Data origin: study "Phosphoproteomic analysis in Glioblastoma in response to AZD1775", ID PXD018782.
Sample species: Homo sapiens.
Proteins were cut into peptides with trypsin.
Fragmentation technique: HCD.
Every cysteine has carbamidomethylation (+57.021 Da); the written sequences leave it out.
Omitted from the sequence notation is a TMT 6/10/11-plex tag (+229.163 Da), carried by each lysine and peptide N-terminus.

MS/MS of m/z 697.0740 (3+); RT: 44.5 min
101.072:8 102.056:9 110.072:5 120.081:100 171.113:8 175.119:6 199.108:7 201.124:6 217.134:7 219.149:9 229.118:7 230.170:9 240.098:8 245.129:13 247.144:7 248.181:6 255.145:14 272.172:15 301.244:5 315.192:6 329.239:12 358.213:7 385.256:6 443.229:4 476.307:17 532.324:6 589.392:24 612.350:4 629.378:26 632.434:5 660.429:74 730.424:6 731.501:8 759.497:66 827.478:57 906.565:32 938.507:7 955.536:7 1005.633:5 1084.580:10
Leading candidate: VFLAVFVEQPTPFLPR (99%)
Elemental formula: C100[13C]4H158N21[15N]O23
Calculated mass: 2088.1975 Da
Precursor error: +1.3 ppm
Bonds covered: 15 of 15
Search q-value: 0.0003
Taxon: Homo sapiens
Assignments:
175.119 y1+
272.172 y2+
385.256 y3+
532.324 y4+
629.378 y5+
315.192 y5++
730.424 y6+
827.478 y7+
955.536 y8+
1084.580 y9+
329.239 b1+
476.307 b2+
589.392 b3+
660.429 b4+
759.497 b5+
906.565 b6+
1005.633 b7+
255.145 y2-NH3+
612.350 y5-NH3+
938.507 y8-NH3+
301.244 a1+
632.434 a4+
731.501 a5+
171.113 int(AV)
199.108 int(PT)
201.124 int(VE-CO)
217.134 int(PF-CO)
219.149 int(VF-CO)
229.118 int(VE)
245.129 int(PF)
247.144 int(VF)
358.213 int(PFL)
443.229 int(PTPF)
101.072 Q immonium
102.056 E immonium
120.081 F immonium
230.170 cleaved tag